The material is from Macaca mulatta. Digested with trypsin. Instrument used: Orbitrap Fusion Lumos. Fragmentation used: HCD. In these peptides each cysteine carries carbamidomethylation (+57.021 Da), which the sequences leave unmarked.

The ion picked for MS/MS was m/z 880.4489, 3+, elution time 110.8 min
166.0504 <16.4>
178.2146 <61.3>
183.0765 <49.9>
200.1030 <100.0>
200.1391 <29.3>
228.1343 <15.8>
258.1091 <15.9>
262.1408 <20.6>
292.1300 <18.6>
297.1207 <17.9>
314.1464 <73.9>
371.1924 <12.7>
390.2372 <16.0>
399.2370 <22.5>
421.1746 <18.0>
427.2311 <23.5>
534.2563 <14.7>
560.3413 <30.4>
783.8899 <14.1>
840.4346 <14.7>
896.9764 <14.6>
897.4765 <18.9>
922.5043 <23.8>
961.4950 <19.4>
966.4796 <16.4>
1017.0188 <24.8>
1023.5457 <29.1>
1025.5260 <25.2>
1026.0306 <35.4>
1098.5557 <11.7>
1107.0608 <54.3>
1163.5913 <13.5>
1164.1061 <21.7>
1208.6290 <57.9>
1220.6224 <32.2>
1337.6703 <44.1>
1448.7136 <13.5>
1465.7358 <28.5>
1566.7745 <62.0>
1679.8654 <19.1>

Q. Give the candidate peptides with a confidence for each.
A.
1. AQNLYQELLTQEGQTSFQGLKDK, near certain, 99%

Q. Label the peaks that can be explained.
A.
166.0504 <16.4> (none)
178.2146 <61.3> (none)
183.0765 <49.9> (b2-NH3)
200.1030 <100.0> (b2)
200.1391 <29.3> (internal NL-CO)
228.1343 <15.8> (internal NL)
258.1091 <15.9> (internal QE)
262.1408 <20.6> (y2)
292.1300 <18.6> (internal YQ)
297.1207 <17.9> (b3-NH3)
314.1464 <73.9> (b3)
371.1924 <12.7> (internal QEL)
390.2372 <16.0> (y3)
399.2370 <22.5> (a4)
421.1746 <18.0> (internal YQE)
427.2311 <23.5> (b4)
534.2563 <14.7> (internal LYQE)
560.3413 <30.4> (y5)
783.8899 <14.1> (y14²⁺)
840.4346 <14.7> (y15²⁺)
896.9764 <14.6> (y16²⁺)
897.4765 <18.9> (y16²⁺ isotope)
922.5043 <23.8> (y8)
961.4950 <19.4> (y17²⁺)
966.4796 <16.4> (none)
1017.0188 <24.8> (y18-NH3²⁺)
1023.5457 <29.1> (y9)
1025.5260 <25.2> (y18²⁺)
1026.0306 <35.4> (y18²⁺ isotope)
1098.5557 <11.7> (y19-NH3²⁺)
1107.0608 <54.3> (y19²⁺)
1163.5913 <13.5> (y20²⁺)
1164.1061 <21.7> (none)
1208.6290 <57.9> (y11)
1220.6224 <32.2> (y21²⁺)
1337.6703 <44.1> (y12)
1448.7136 <13.5> (y13-NH3)
1465.7358 <28.5> (y13)
1566.7745 <62.0> (y14)
1679.8654 <19.1> (y15)

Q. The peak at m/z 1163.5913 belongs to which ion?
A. The peak at m/z 1163.5913 is y20²⁺: the last 20 residues (LYQELLTQEGQTSFQGLKDK), charge 2+.

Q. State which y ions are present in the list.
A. y2, y3, y5, y8, y9, y11, y12, y13, y14, y15, y16, y17, y18, y19, y20 and y21.

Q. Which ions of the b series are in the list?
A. b2, b3 and b4.

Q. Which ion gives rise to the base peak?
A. Ion: b2. m/z: 200.1030. Corresponds to the first 2 residues (AQ), charge 1+.